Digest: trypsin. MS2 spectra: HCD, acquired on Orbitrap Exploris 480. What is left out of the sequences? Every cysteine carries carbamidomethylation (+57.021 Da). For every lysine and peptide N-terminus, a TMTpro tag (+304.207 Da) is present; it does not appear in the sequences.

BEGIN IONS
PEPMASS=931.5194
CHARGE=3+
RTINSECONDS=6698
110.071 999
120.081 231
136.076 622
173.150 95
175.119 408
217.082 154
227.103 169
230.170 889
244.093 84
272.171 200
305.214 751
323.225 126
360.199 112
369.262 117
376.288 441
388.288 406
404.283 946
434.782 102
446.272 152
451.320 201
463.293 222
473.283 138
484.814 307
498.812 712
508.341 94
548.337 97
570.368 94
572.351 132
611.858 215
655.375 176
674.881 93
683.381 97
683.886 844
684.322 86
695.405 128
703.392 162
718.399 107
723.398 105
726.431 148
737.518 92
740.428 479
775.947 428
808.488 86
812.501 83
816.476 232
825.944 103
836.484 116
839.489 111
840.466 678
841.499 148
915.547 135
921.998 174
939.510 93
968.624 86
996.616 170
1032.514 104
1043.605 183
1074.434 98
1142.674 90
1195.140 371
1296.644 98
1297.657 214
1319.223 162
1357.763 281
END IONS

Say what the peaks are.
b1 (404.283) | whole tag (305.214) | a1 (376.288) | y1 (175.119) | y19^2 (1195.140) | y13 (1357.763) | y8 (816.476) | y10 (1043.605) | y7 (703.392) | y5 (473.283) | y9 (915.547) | y6 (572.351) | y4 (360.199) | b7^2 (718.399) | internal PEEEKD (1032.514) | b9^2 (825.944) | b11^2 (939.510) | y11 (1142.674)

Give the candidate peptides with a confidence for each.
1. VPEEEKDTNVQVLMVLGAGR, probability 0.99

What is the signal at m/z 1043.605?
The m/z 1043.605 peak is y10, meaning the last 10 residues (QVLMVLGAGR), charge 1+.

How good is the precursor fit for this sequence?
A theoretical m/z of 931.5206 puts the error at -1.3 ppm.

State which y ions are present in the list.
y1, y4, y5, y6, y7, y8, y9, y10, y11, y13 and y19.